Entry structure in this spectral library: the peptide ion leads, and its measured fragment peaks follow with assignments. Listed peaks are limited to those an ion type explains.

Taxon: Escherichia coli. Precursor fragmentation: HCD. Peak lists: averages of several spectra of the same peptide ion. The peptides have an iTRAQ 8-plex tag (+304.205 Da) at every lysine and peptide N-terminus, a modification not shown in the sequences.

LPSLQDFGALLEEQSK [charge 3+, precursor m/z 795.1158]
101.0723 : 19 (imm. Q)
102.0563 : 21 (imm. E)
305.2119 : 32 (tag ion)
418.2972 : 97 (b1)
451.3191 : 100 (y1)
538.3519 : 46 (y2)
666.4131 : 10 (y3)
924.5030 : 17 (y5)
958.5606 : 20 (b6)
1162.6299 : 10 (b8)
1233.6945 : 19 (b9)
Confidence: 99%

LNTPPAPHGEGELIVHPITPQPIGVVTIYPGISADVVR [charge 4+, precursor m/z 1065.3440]
101.0722 : 11 (imm. Q)
110.0726 : 46 (imm. H)
136.0771 : 35 (imm. Y)
155.0835 : 9 (int PG)
157.0989 : 11 (int GV)
175.1204 : 28 (y1)
183.1510 : 24 (int PI-28)
211.1465 : 14 (int PI)
226.1200 : 22 (int PQ)
268.1675 : 21 (int PIG)
305.2126 : 26 (tag ion)
367.2375 : 13 (int PIGV)
373.2588 : 18 (y3)
418.2971 : 28 (b1)
457.2610 : 16 (y9^2+)
532.3417 : 11 (b2)
633.3926 : 25 (b3)
646.3530 : 12 (y6)
752.8932 : 15 (b12^2+)
809.4370 : 19 (b13^2+)
816.4533 : 13 (y8)
835.1291 : 31 (b21^3+)
865.9772 : 12 (b14^2+)
913.5180 : 100 (y9)
924.1733 : 17 (b24^3+)
924.5181 : 33 (b24^3+ M+1)
1076.5807 : 51 (y10)
1089.1017 : 10 (b18^2+)
1189.6511 : 14 (b9)
1252.2089 : 23 (b21^2+)
1290.7236 : 32 (y12)
1389.7550 : 16 (y13)
1390.7690 : 17 (y13 M+1)
1545.8431 : 12 (y15)
Confidence: 99%

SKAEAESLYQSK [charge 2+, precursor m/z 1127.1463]
136.0763 : 16 (imm. Y)
305.2106 : 67 (tag ion)
392.2437 : 17 (b1)
451.3220 : 100 (y1)
538.3539 : 79 (y2)
647.3702 : 13 (b7-18^2+)
647.8763 : 15 (b7-17^2+)
656.3705 : 17 (b7^2+)
666.4077 : 14 (y3)
824.5465 : 23 (b2)
829.4706 : 22 (y4)
895.5839 : 15 (b3)
931.5120 : 15 (y11^2+)
1024.6163 : 51 (b4)
1029.5850 : 17 (y6)
1095.6580 : 12 (b5)
1118.6227 : 23 (precursor-17^2+)
1224.6920 : 45 (b6)
1229.6619 : 14 (y8)
1424.8068 : 45 (b8)
1587.8673 : 42 (b9)
1715.9229 : 22 (b10)
Confidence: 99%

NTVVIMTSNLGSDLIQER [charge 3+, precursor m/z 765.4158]
101.0721 : 9 (imm. Q)
102.0550 : 8 (imm. E)
104.0540 : 38 (imm. M)
158.0936 : 8 (y1-17)
175.1203 : 45 (y1)
202.0839 : 9 (int SN)
215.0864 : 7 (int MT-18)
233.0968 : 8 (int MT)
304.1642 : 10 (y2)
305.2111 : 13 (tag ion)
373.1740 : 8 (int LGSD)
415.1969 : 7 (y3-17)
419.2557 : 17 (b1)
432.2235 : 18 (y3)
502.2942 : 12 (b2-18)
520.3045 : 32 (b2)
545.3085 : 13 (y4)
591.3791 : 9 (a3)
601.3637 : 8 (b3-18)
619.3741 : 61 (b3)
658.3945 : 32 (y5)
718.4436 : 100 (b4)
773.4206 : 9 (y6)
831.5288 : 59 (b5)
860.4543 : 15 (y7)
917.4765 : 77 (y8)
962.5690 : 16 (b6)
1030.5599 : 14 (y9)
1144.6049 : 11 (y10)
1231.6394 : 10 (y11)
1332.6829 : 8 (y12)
Confidence: 99%

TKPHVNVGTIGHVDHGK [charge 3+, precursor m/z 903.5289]
110.0721 : 66 (imm. H)
157.0980 : 12 (int VG)
195.0889 : 19 (int GH)
235.1202 : 24 (int PH)
305.2110 : 44 (tag ion)
406.2584 : 21 (b1)
419.7826 : 20 (b2^2+)
451.3173 : 33 (y1)
498.7809 : 17 (y6^2+)
508.3397 : 63 (y2)
527.2929 : 19 (y7^2+)
536.8398 : 50 (b4^2+)
586.3756 : 20 (b5^2+)
643.3971 : 51 (b6^2+)
645.4001 : 100 (y3)
692.9322 : 21 (b7^2+)
721.4400 : 17 (b8^2+)
760.4277 : 57 (y4)
762.9607 : 28 (b9-18^2+)
771.9647 : 12 (b9^2+)
820.5466 : 14 (b2-18)
838.5599 : 48 (b2)
857.0165 : 16 (b11^2+)
859.4947 : 28 (y5)
897.5256 : 17 (precursor-18^3+)
925.5467 : 21 (b12^2+)
936.0143 : 17 (y15^2+)
996.5542 : 16 (y6)
1032.5955 : 22 (b14^2+)
1053.5769 : 38 (y7)
1166.6562 : 14 (y8)
1324.7281 : 24 (y10)
1537.8301 : 13 (y12)
Confidence: 99%